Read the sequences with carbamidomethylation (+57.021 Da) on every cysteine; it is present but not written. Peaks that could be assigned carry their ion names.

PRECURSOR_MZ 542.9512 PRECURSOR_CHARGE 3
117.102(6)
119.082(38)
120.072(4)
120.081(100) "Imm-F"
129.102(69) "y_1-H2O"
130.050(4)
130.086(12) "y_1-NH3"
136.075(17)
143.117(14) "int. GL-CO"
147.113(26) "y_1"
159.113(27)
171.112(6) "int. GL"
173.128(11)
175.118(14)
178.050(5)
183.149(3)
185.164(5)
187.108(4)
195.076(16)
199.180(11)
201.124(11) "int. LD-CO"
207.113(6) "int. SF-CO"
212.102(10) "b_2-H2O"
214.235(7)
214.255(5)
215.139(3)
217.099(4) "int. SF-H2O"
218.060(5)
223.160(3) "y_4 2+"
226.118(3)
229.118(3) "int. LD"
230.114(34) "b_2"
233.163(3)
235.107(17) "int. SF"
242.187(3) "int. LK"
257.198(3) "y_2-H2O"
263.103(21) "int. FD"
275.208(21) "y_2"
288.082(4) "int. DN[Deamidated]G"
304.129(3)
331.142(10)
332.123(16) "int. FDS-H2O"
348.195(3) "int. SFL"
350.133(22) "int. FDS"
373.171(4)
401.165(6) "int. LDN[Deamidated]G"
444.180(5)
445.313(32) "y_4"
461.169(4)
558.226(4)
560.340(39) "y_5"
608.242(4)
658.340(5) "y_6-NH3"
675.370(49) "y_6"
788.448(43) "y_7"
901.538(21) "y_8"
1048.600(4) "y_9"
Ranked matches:
  TQFDSFLLDN[Deamidated]GLKK	99%
Calculated mass: 1625.8301 Da
Error: +1.0 ppm
Share of listed intensity explained: 73%
Bonds covered: 9 of 13
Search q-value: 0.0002
Order not fixed by the main ion series: T1-Q2, F3-S5, G11-L12

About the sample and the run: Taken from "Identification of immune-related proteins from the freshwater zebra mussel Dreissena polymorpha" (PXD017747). The sample derives from Dreissena polymorpha. Cleavage enzyme: trypsin. For these measurements the instrument was Q Exactive HF.